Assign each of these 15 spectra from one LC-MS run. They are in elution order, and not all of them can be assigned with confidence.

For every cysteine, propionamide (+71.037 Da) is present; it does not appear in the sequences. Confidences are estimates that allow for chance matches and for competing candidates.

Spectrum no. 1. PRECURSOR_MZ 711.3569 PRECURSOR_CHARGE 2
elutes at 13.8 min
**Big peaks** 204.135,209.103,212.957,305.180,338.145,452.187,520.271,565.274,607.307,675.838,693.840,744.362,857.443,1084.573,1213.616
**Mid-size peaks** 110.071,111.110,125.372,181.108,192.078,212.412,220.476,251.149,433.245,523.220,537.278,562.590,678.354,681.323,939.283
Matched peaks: {"imm H": 110.071, "a2": 181.108, "y2": 204.135, "b2": 209.103, "internal-IH": 251.149, "y3": 305.180, "b3": 338.145, "y5": 433.245, "b4": 452.187, "y6": 520.271, "a5": 537.278, "b5": 565.274, "y7": 607.307, "y13^2+": 675.838, "b6": 678.354, "y8": 744.362, "y9": 857.443, "y11": 1084.573, "y12": 1213.616}
Proposed peptide: AHENIIHSSGATGK
Confidence: high
Measured neutral mass: 1420.699 Da

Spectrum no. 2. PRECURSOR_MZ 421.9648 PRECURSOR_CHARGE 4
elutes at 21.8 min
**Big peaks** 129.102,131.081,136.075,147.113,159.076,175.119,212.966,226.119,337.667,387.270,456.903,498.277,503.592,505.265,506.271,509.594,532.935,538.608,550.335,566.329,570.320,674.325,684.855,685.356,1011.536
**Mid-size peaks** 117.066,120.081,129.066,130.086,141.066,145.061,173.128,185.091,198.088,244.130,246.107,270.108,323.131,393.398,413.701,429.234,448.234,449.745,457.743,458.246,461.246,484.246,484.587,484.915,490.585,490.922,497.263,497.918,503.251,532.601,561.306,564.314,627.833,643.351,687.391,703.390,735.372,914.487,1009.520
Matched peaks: {"internal-SG-28": 117.066, "a2": 131.081, "imm Y": 136.075, "b2-18": 141.066, "internal-SG": 145.061, "b2": 159.076, "y1": 175.119, "b3-18": 198.088, "internal-DK": 244.130, "internal-SGT": 246.107, "y3": 387.270, "y7^2+": 429.234, "y12^3+": 456.903, "y8^2+": 457.743, "y8^2+ iso1": 458.246, "y13^3+": 490.585, "y13^3+ iso1": 490.922, "y9^2+": 506.271, "y14^3+": 509.594, "y15^3+": 538.608, "y4": 550.335, "y10^2+": 570.320, "y11^2+": 627.833, "y12^2+": 684.855, "y12^2+ iso1": 685.356, "y5": 703.390, "y13^2+": 735.372, "y8": 914.487, "y9": 1011.536}
Proposed peptide: ASGTNDKPGGPH[+15.9949]YVLR
Confidence: low
Other possibilities: ASGTNDKPGGP[+15.9949]HYVLR, very low
Measured neutral mass: 1683.830 Da

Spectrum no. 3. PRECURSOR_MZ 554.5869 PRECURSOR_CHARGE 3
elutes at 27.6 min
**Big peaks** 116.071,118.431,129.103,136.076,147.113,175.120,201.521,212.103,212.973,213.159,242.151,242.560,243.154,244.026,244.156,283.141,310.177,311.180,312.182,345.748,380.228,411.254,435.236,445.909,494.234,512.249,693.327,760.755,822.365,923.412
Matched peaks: {"imm Y": 136.076, "y1": 175.120, "b2-18": 212.103, "internal-PAN": 283.141, "y3": 435.236, "b5-18": 494.234, "b5": 512.249, "y5": 693.327, "y6": 822.365, "y7": 923.412}
Proposed peptide: QTPANPETEEEPYR at M+1
Confidence: fairly high
Measured neutral mass: 1660.739 Da (M+1 peak)

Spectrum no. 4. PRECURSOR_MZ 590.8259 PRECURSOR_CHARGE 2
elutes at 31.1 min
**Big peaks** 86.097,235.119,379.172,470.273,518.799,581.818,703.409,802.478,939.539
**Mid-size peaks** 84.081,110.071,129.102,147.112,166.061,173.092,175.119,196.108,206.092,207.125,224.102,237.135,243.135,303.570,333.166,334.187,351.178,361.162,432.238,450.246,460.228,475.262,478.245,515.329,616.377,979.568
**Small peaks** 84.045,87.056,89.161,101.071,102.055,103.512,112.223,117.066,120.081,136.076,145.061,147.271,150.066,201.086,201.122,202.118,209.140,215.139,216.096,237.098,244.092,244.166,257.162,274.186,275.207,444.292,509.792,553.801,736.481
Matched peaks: {"imm H": 110.071, "a2": 117.066, "b2": 145.061, "internal-TA": 173.092, "y1": 175.119, "internal-PH-28": 207.125, "internal-HV-28": 209.140, "b3-18": 224.102, "internal-PH": 235.119, "internal-HV": 237.135, "y2-17": 257.162, "y2": 274.186, "internal-PHV": 334.187, "a4": 351.178, "b4-18": 361.162, "b4": 379.172, "y4": 444.292, "a5": 450.246, "b5-18": 460.228, "y9^2+": 470.273, "b5": 478.245, "y10-18^2+": 509.792, "y5": 515.329, "y10^2+": 518.799, "y11-17^2+": 553.801, "p-18^2+": 581.818, "y6": 616.377, "y7": 703.409, "y8": 802.478, "y9": 939.539}
Proposed peptide: GSPHVSTAAVVR
Confidence: high
Measured neutral mass: 1179.637 Da

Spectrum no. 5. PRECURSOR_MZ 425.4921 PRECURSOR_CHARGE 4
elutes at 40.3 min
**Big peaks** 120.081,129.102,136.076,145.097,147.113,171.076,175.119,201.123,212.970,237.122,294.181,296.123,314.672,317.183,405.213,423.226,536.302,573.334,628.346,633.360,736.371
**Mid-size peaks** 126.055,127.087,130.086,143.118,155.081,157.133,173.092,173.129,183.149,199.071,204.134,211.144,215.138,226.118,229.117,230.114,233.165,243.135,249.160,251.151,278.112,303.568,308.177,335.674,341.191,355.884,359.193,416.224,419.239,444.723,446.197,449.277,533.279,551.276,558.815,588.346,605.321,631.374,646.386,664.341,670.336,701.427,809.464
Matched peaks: {"y1-18": 129.102, "y1-17": 130.086, "a2": 145.097, "y1": 147.113, "b2-18": 155.081, "b2": 173.092, "y2": 204.134, "y3": 341.191, "b11^2+": 558.815, "y7": 809.464}
Proposed peptide: ATQAPLHAVVQQLHGK at M+1
Confidence: medium
Measured neutral mass: 1697.939 Da (M+1 peak)

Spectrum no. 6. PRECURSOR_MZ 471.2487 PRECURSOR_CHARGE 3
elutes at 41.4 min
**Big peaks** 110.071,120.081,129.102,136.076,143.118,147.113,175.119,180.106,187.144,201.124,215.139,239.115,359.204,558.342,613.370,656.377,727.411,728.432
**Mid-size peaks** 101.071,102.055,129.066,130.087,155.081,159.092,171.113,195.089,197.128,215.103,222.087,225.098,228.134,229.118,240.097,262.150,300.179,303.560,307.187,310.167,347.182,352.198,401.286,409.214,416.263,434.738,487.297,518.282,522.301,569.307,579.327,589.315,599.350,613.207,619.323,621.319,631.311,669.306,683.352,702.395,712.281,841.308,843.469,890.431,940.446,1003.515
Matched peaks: {"imm H": 110.071, "imm Y": 136.076, "a2": 143.118, "b2": 171.113, "y1": 175.119, "y3^2+": 180.106, "y4-17^2+": 228.134, "y2": 262.150, "internal-ITH": 352.198, "y3": 359.204, "b4": 409.214, "b5": 522.301, "y5": 569.307, "b6": 579.327, "b12^2+": 619.323, "y11^2+": 621.319, "y8": 890.431, "b9": 940.446, "y9": 1003.515}
Proposed peptide: GITHIGYTD[-18.0106]LPSR
Confidence: medium
Other possibilities: GITHIGYT[-18.0106]DLPSR, very low
Measured neutral mass: 1410.724 Da

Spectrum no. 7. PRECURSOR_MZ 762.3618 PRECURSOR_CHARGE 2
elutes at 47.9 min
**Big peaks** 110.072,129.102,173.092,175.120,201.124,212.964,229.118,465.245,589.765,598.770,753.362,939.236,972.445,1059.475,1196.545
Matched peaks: {"imm H": 110.072, "y1": 175.120, "a2": 201.124, "b2": 229.118, "b4": 465.245, "y10-18^2+": 589.765, "y10^2+": 598.770, "p-18^2+": 753.362, "y8": 972.445, "y9": 1059.475, "y10": 1196.545}
Proposed peptide: DIVHSGLAYTM[+31.9898]ER
Confidence: very low
Measured neutral mass: 1522.709 Da

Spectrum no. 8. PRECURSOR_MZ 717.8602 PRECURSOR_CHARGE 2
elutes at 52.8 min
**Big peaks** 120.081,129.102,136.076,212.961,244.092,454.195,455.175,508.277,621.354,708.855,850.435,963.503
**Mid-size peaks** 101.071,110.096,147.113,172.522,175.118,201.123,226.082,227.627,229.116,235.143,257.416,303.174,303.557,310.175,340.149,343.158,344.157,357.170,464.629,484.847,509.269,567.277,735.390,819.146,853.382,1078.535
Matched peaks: {"a1": 101.071, "y1-18": 129.102, "imm Y": 136.076, "y1": 147.113, "internal-DL-28": 201.123, "b2-18": 226.082, "internal-DL": 229.116, "b2": 244.092, "y2": 310.175, "b3-17": 340.149, "internal-IN[+0.9840]N": 343.158, "b4-18": 454.195, "b4-17": 455.175, "y4": 508.277, "b5-18": 567.277, "y5": 621.354, "p-18^2+": 708.855, "y6": 735.390, "y7": 850.435, "y8": 963.503, "y9": 1078.535}
Proposed peptide: QDLDIN[+0.9840]NIPTYK
Confidence: medium
Other possibilities: QDLDINN[+0.9840]IPTYK, very low
Measured neutral mass: 1433.706 Da

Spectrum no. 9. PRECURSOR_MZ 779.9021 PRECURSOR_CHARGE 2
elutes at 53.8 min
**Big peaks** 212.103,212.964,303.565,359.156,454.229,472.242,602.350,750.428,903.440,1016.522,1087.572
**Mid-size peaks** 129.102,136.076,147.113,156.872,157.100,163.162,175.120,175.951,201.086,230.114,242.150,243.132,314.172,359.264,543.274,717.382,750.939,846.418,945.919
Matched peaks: {"y1-18": 129.102, "y1": 147.113, "internal-AE": 201.086, "b3-18": 212.103, "b3": 230.114, "internal-ALG": 242.150, "internal-EL": 243.132, "internal-AEL": 314.172, "b4": 359.156, "y3": 359.264, "b5-18": 454.229, "b5": 472.242, "b6": 543.274, "y5": 602.350, "y6": 717.382, "y7": 846.418, "y8": 903.440, "y9": 1016.522, "y10": 1087.572}
Proposed peptide: ASAELALGEN[+0.9840]NEVLK
Confidence: fairly high
Other possibilities: ASAELALGENN[+0.9840]EVLK, very low
Measured neutral mass: 1557.790 Da

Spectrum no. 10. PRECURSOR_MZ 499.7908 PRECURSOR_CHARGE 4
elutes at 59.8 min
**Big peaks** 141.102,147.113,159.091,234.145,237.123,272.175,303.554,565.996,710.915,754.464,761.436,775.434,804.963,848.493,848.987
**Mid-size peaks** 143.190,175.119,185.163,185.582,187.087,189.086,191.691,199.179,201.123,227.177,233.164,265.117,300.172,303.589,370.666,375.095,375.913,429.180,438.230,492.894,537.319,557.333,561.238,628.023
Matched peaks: {"y1": 147.113, "imm W": 159.091, "a2": 272.175, "b2": 300.172, "y5": 557.333, "y15^3+": 565.996, "y16^3+": 628.023, "b12-18^2+": 710.915, "y15^2+": 848.493}
Proposed peptide: LWSTSLRPELVRPALEK at M+1
Confidence: fairly high
Measured neutral mass: 1995.134 Da (M+1 peak)

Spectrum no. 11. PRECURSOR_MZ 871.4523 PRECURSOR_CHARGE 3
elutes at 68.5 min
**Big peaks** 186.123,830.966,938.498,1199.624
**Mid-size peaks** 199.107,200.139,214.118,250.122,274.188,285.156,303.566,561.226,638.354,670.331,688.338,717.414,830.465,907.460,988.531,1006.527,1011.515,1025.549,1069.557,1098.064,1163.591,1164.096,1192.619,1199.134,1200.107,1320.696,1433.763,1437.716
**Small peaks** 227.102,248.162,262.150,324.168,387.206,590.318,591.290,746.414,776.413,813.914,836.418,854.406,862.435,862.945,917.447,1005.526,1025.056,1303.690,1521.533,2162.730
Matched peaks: {"a2": 186.123, "b2": 214.118, "y2": 274.188, "b3": 285.156, "y16^2+": 938.498, "y18^2+": 1069.557, "y19^2+": 1098.064, "y20^2+": 1163.591, "y20^2+ iso1": 1164.096, "y21^2+": 1199.134}
Proposed peptide: NVAMGYVPYEYSRPGTPLLVEVR at M+2
Confidence: fairly high
Measured neutral mass: 2611.335 Da (M+2 peak)

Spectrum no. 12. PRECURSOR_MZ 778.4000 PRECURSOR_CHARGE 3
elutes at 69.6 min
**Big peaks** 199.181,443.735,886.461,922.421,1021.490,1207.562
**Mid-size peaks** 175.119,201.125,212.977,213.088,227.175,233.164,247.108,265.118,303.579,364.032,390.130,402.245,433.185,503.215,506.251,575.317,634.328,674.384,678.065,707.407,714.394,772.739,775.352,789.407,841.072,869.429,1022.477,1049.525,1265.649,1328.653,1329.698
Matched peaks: {"y1": 175.119, "a2": 199.181, "b2": 227.175, "y3": 402.245, "y8^2+": 443.735, "y7": 789.407, "y8-17": 869.429, "b8": 886.461}
Proposed peptide: ILSVIGECLDQFGPGCVGVQR at M+1
Confidence: fairly high
Other possibilities: EYDLIVHQLATYPDVNNSIK at M+1, very low
Measured neutral mass: 2332.178 Da (M+1 peak)

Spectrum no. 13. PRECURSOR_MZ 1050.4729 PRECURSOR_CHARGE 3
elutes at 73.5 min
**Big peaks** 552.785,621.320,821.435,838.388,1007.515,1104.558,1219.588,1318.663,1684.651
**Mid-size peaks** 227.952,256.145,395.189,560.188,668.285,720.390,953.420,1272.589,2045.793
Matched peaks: {"b4": 395.189, "y10^2+": 552.785, "y6": 621.320, "b7": 668.285, "y7": 720.390, "y8": 821.435, "b9": 838.388, "b10": 953.420, "y9": 1007.515, "y10": 1104.558, "y11": 1219.588, "y12": 1318.663, "b17": 1684.651}
Proposed peptide: PAPESGEGLDATEADEDFVDPWTVQTSSAK
Confidence: fairly high
Measured neutral mass: 3148.397 Da

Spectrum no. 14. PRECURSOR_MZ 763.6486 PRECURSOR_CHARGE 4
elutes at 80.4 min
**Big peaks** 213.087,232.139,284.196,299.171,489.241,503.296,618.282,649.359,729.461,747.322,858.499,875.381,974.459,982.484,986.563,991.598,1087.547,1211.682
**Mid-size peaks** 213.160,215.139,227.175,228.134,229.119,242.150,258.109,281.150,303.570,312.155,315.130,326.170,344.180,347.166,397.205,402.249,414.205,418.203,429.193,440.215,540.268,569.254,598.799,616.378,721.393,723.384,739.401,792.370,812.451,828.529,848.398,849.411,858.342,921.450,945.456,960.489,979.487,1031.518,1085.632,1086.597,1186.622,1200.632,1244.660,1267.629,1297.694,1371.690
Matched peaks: {"b2-18": 213.087, "internal-GLG": 228.134, "y2": 232.139, "internal-LAG": 242.150, "internal-AAD": 258.109, "internal-VAQ": 299.171, "internal-AADG": 315.130, "b3-18": 326.170, "b3": 344.180, "y3": 347.166, "b4-18": 397.205, "y4": 418.203, "y8-18^2+": 429.193, "y5": 489.241, "y6": 618.282, "b8-18": 721.393, "b8": 739.401, "y7": 747.322, "y8-17": 858.342, "y8": 875.381, "y9": 974.459, "y10": 1087.547, "y11": 1186.622, "b16": 1267.629, "y13": 1371.690}
Proposed peptide: ETLAGPGLGAGSGAGAVAQLGQVLVQEEAADGR at M+2
Confidence: fairly high
Measured neutral mass: 3050.565 Da (M+2 peak)

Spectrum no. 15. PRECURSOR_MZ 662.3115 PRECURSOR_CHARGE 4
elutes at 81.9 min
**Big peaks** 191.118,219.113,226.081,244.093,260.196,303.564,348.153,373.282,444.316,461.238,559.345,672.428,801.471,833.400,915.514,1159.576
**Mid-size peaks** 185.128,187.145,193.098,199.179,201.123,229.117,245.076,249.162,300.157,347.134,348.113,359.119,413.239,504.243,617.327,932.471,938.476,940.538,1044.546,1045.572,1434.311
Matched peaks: {"internal-AL": 185.128, "y3^2+": 187.145, "a2": 191.118, "internal-ID-28": 201.123, "b2": 219.113, "internal-ID": 229.117, "internal-DQ": 244.093, "internal-DE": 245.076, "y2": 260.196, "internal-LDA": 300.157, "b3": 348.153, "internal-DQD": 359.119, "y3": 373.282, "internal-LDAL": 413.239, "y4": 444.316, "b4": 461.238, "y5": 559.345, "y6": 672.428, "y7": 801.471, "y8": 915.514, "y9": 1044.546, "y10": 1159.576}
Proposed peptide: AFELYDQDGNGYIDENELDALLK at M+1
Confidence: medium
Other possibilities: AFELYDQDGN[+0.9840]GYIDENELDALLK, very low
Measured neutral mass: 2645.217 Da (M+1 peak)

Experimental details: The sample comes from Bos taurus. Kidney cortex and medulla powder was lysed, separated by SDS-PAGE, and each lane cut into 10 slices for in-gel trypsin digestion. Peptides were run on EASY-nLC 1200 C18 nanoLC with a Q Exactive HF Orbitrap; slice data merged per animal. Digestion was done with trypsin. Run on Q Exactive HF.